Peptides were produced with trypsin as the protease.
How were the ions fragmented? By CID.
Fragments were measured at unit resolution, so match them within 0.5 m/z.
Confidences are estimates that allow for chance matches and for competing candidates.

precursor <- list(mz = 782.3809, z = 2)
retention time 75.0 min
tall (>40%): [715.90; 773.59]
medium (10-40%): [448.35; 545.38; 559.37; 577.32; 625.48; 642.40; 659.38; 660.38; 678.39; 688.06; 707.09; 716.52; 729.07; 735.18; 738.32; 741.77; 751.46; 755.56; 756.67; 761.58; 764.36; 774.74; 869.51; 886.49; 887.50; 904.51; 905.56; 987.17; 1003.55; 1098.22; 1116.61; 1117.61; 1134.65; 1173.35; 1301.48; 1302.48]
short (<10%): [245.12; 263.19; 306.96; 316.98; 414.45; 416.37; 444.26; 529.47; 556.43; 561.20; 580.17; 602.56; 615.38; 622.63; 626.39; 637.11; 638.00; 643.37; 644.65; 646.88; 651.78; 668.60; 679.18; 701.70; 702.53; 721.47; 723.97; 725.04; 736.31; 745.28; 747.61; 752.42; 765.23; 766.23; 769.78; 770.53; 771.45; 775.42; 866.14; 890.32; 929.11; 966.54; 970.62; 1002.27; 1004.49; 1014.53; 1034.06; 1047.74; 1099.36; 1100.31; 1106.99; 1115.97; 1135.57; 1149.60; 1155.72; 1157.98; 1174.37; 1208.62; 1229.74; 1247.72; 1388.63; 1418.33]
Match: SNDIMVLLTEGKED (0.99)
Monoisotopic mass: 1562.7498 Da; Error: -1.6 ppm; Bonds covered: 9 of 13; Species: Butyrivibrio fibrisolvens
Peak annotations: y2-H2O at 245.12; y2 at 263.19; y4 at 448.35; b5 at 561.20; y5 at 577.32; b6-H2O at 642.40; y6 at 678.39; b13++ at 715.90; prec-H2O++ at 773.59; b8-NH3 at 869.51; b8 at 886.49; y8 at 904.51; y8 M+1 at 905.56; b9-NH3 at 970.62; y9 at 1003.55; y9 M+1 at 1004.49; b10 at 1116.61; y10 at 1134.65; y10 M+1 at 1135.57; y11 at 1247.72